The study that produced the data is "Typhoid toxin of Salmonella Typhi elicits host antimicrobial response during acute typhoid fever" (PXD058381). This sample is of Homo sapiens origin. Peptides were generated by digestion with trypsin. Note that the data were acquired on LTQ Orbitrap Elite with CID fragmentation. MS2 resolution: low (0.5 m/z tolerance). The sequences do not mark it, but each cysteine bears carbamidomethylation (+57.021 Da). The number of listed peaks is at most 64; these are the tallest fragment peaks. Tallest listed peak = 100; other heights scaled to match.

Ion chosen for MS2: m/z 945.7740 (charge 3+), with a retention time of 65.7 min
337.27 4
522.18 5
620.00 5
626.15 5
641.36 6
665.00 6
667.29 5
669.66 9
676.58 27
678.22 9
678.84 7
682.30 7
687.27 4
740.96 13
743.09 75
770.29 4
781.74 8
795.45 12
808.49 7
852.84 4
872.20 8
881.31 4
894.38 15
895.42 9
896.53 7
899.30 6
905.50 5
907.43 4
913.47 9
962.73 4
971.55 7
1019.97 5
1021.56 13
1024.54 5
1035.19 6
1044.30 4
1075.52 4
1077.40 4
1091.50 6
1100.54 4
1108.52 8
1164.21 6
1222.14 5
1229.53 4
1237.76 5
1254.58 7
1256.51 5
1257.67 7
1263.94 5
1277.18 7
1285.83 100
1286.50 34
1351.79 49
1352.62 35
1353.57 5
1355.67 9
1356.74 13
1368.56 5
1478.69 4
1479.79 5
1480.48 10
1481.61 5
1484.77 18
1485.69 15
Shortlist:
1. KHQPQEFPTYVEPTNDEICEAFR (99%)
Mods: only the fixed ones | Calculated mass: 2834.2970 Da | Mass error: +1.1 ppm | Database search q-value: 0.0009
Ions assigned: 522.18 = y4; 669.66 = b11-H2O^2 or b11-NH3^2; 676.58 = y11^2; 678.22 = b11^2; 682.30 = y5; 740.96 = y12^2; 743.09 = b12^2; 795.45 = y6; 907.43 = y7-NH3; 913.47 = y15-H2O^2; 1075.52 = b9-H2O; 1254.58 = y10; 1256.51 = b10; 1257.67 = b21^2; 1285.83 = y21^2; 1351.79 = y11; 1352.62 = y11 isotope; 1355.67 = b11; 1480.48 = y12; 1481.61 = y12 isotope; 1484.77 = b12; 1485.69 = b12 isotope